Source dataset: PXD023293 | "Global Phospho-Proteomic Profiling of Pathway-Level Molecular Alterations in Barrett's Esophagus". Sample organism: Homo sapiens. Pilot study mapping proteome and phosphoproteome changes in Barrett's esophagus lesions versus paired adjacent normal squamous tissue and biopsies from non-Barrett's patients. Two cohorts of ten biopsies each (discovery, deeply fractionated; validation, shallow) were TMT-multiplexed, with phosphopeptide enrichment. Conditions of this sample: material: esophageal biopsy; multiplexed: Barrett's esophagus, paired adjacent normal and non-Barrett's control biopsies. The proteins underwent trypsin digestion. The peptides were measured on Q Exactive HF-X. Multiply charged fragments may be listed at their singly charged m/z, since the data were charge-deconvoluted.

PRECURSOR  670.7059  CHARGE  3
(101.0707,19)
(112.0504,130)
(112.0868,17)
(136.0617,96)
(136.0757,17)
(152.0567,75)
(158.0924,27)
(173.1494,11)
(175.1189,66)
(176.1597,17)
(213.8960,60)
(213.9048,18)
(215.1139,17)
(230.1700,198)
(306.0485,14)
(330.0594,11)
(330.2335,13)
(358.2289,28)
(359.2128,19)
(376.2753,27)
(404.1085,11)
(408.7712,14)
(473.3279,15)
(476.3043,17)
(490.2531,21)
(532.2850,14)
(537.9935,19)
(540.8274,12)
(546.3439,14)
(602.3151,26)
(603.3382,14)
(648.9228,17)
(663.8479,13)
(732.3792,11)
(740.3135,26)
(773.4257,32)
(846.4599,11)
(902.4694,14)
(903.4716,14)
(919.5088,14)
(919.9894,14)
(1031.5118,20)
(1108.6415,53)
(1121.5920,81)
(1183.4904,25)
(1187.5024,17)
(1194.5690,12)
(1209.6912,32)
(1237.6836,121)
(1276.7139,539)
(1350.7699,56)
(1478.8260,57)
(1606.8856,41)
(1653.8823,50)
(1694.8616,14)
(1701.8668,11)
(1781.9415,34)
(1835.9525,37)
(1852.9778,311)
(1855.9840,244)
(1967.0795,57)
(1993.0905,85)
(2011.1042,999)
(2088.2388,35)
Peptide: [TMT6plex]-QTK[TMT6plex]YEELQQTAGR
Conf.: good, 90%
Molecular formula: C81[13C]8H146N22[15N]2O28; Precursor error: +0.6 ppm; Matched intensity: 21%; Cleavages seen: 9 of 12; Taxon: Homo sapiens; Termini: one end was not made by the enzyme
Annotation: immonium Q (101.0707); immonium R-NH3 (112.0868); immonium Y (136.0757); y(1)-NH3 (158.0924); y(1) (175.1189); y(2)-NH3 (215.1139); tag ion (230.1700); a(1) (330.2335); b(1) (358.2289); b(3) 2+ (408.7712); y(5) (532.2850); y(7) (773.4257); y(8) (902.4694); y(8) isotope (903.4716); y(9) (1031.5118); b(5) (1108.6415); y(10) (1194.5690); a(6) (1209.6912); b(6) (1237.6836); b(7) (1350.7699); b(8) (1478.8260); b(9) (1606.8856)